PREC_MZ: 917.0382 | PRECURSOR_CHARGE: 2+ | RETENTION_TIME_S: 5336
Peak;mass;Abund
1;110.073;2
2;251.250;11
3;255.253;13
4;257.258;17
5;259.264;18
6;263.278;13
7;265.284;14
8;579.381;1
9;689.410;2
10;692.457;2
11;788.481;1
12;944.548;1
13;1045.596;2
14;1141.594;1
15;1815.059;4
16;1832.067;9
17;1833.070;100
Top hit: [+304.2071]-GVVEVTHDLQK[+304.2071] 90%
Modifications: a TMTpro tag on the N-terminus and a TMTpro tag on K11
Theoretical neutral mass: 1832.0653 Da
Error: -1.9 ppm
Matched intensity: 52%
Bond coverage: 5 of 10
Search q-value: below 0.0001
Observed mass: 1832.062 Da
Order not shown by the fragments: G1-E4, H7-D8, Q10-K11
Identified fragments: 1833.070 (parent), 692.457 (y3), 110.073 (imm H), 1045.596 (y6), 689.410 (b4), 788.481 (b5), 579.381 (y2), 944.548 (y5)

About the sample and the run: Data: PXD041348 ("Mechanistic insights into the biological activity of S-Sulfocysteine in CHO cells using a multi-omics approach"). Organism: Cricetulus griseus. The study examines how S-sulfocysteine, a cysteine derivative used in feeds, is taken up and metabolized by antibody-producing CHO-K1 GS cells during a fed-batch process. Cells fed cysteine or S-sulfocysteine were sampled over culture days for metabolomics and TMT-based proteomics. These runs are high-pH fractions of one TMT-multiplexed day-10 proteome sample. Proteins were subjected to digestion with trypsin. Mass spectrometer used: timsTOF Pro.